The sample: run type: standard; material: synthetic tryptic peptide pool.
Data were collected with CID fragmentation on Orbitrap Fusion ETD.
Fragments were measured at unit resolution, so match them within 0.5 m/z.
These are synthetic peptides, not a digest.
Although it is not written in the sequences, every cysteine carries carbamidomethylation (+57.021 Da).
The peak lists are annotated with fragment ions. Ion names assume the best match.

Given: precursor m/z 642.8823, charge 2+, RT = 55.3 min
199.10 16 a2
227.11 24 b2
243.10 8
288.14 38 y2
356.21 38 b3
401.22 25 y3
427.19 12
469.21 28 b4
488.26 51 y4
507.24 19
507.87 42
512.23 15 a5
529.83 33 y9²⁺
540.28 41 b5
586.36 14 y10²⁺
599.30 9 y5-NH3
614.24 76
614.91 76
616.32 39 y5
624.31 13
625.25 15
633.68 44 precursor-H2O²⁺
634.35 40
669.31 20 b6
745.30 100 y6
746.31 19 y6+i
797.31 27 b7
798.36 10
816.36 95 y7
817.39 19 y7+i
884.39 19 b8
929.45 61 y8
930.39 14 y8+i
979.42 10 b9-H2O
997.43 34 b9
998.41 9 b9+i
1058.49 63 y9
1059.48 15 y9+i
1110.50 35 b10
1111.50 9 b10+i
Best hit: LLELAEQSLLR (confidence 0.99)
PTMs: none
Chemical formula: C57H101N15O18
Error: +4.0 ppm
Matched intensity: 76%
Bonds covered: 10 of 10
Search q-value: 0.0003
Residues the ladder does not order: none